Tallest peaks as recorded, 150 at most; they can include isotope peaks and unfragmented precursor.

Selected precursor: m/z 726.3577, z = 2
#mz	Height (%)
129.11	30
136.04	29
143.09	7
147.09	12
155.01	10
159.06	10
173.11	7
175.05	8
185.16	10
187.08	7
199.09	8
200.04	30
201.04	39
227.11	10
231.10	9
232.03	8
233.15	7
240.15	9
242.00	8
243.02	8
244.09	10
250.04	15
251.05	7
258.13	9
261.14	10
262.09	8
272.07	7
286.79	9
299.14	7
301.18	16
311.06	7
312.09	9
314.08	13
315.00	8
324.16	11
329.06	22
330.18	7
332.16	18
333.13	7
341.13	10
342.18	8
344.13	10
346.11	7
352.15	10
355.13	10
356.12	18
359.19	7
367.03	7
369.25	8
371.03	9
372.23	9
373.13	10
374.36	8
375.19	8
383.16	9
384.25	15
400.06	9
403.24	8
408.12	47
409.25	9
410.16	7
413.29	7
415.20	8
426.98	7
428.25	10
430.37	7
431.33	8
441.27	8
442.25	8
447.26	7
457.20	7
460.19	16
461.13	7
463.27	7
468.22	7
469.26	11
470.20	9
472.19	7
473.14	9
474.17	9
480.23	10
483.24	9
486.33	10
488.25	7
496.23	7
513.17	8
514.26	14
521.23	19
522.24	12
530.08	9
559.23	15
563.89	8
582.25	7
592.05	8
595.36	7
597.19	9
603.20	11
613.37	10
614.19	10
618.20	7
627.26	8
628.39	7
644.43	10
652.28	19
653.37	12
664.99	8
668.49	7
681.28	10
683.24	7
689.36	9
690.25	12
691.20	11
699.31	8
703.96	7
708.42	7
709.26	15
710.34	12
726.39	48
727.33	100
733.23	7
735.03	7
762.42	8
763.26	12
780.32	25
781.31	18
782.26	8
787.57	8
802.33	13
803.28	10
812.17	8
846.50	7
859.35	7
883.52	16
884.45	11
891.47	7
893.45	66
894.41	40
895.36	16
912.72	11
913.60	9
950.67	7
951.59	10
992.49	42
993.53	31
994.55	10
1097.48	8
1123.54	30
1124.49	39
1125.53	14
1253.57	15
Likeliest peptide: GAAEMVLQMISACK (99%)
Modified residues: none
Calculated mass: 1450.6982 Da
Bonds covered: 10 of 13
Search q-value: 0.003
Protein: Ryanodine receptor 1 (RYR1, P21817)
Position in protein: 3773-3786
Species: Homo sapiens
Measured neutral mass: 1450.701 Da
Interpreted peaks: 129.11: b2 or y1-18, 147.09: y1, 200.04: b3, 250.04: y2, 311.06: b4-18, 329.06: b4, 408.12: y4, 409.25: y4 isotope, 460.19: b5, 461.13: b5 isotope, 521.23: y5, 559.23: b6, 652.28: y6, 780.32: y7, 893.45: y8, 894.41: y8 isotope, 992.49: y9, 993.53: y9 isotope, 1123.54: y10

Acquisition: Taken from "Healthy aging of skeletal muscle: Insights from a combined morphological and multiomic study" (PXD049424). The analysed material came from Homo sapiens. Sample details: material: skeletal muscle biopsy; clinical group: healthy (no neuromuscular disorder); extract: whole tissue protein lysate, tryptic digest. The enzyme used for digestion was trypsin. Instrument: Orbitrap Fusion Lumos; fragmentation: HCD. Expect fragment mass errors of up to 0.5 m/z.